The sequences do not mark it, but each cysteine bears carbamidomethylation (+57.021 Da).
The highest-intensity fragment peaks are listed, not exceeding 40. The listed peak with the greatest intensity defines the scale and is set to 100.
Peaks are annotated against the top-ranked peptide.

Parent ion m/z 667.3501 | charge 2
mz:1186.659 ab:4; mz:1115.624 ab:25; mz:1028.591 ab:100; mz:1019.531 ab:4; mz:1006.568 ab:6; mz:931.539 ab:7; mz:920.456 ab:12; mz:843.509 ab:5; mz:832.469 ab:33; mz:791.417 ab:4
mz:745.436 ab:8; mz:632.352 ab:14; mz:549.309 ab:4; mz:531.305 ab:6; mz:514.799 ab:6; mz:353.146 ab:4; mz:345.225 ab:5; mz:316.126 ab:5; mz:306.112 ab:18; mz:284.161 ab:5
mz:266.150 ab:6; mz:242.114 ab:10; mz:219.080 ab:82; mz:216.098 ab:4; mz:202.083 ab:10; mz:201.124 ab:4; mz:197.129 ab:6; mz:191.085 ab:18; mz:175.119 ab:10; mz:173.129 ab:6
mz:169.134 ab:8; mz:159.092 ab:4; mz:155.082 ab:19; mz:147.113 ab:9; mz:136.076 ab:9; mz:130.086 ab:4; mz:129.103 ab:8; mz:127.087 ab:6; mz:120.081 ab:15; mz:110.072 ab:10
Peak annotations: 175.12 y1, 345.23 y3, 531.31 y4, 632.35 y5, 745.44 y6, 832.47 y7, 931.54 y8, 1028.59 y9, 514.80 y9++, 1115.62 y10, 1186.66 y11, 219.08 b2, 306.11 b3, 549.31 y10-H2O++, 155.08 b2-CH4SO, 242.11 b3-CH4SO, 191.09 a2, 169.13 int(PV-CO), 173.13 int(SI-CO), 197.13 int(PV), 201.12 int(SI), 266.15 int(SPV-H2O), 284.16 int(SPV), 159.09 immonium W
Proposed peptide: M[Oxidation]ASPVSITWAVR (99%)
PTMs: oxidation on M1 | Molecular formula: C59H96N16O17S | Explained intensity: 78% | Bond coverage: 10 of 11 | Source protein: Kallikrein-11 (KLK11, Q9UBX7) | Protein positions: 148-159 | Taxon: Homo sapiens | Precursor neutral mass: 1332.686 Da

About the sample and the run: The sample derives from Homo sapiens. Sample details: material: saliva; clinical group: healthy; fraction: 2. Proteins were subjected to digestion with trypsin. MS/MS fragmentation: HCD.